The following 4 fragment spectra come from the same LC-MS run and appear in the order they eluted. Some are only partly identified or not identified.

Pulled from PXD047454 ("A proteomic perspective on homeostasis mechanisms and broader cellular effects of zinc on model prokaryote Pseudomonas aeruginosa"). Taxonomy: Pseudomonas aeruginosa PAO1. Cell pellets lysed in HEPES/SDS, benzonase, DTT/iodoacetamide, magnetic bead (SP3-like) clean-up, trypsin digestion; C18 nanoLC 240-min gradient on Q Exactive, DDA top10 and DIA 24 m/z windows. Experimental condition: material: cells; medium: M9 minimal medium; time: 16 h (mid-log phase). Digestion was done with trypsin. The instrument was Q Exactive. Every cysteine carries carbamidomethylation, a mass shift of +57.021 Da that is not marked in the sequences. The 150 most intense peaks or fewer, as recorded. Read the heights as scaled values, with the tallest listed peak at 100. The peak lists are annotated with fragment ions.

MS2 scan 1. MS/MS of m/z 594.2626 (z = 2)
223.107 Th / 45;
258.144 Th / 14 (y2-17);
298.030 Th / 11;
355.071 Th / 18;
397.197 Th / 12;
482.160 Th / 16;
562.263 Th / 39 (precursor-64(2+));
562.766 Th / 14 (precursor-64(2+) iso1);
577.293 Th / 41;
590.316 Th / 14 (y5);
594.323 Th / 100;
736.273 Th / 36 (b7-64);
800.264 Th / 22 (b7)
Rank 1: (pyro)-QMAM(ox)HSDLQK
Certainty: 45%
Lower-ranked matches: (pyro)-QM(ox)AMHSDLQK, 15%; another sequence or form, 40%
The fragments leave the site open.

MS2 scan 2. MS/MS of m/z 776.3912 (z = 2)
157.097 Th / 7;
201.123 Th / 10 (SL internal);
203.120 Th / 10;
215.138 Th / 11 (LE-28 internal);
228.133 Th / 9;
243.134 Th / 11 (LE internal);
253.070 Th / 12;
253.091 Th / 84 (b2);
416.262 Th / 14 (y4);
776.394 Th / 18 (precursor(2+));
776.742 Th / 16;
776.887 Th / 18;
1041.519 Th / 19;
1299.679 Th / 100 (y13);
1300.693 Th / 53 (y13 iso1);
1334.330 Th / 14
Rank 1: HDPSLLEAASDLGAR
Certainty: 60%
Lower-ranked matches: another sequence or form, 40%

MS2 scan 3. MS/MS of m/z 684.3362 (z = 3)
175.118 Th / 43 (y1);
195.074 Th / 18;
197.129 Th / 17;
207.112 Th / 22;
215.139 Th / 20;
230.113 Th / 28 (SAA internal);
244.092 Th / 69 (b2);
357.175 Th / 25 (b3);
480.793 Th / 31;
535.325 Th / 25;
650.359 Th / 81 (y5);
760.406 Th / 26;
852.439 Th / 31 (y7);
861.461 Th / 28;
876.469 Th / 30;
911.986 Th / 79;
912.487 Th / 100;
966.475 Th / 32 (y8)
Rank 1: NELQSAAEELNAMLQYAR
Certainty: 90%
Modified residues: none; Calculated mass: 2049.9790 Da

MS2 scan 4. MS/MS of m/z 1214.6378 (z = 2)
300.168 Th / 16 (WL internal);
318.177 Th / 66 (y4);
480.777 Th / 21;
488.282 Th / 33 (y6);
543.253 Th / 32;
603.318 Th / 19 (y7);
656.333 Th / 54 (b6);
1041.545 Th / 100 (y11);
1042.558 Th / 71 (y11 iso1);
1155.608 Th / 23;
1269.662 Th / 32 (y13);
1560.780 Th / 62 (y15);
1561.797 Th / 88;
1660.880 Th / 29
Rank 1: LIGADWLVYQDLPDLIDAVGGGK
Certainty: 90%
Modified residues: none; Calculated mass: 2427.2686 Da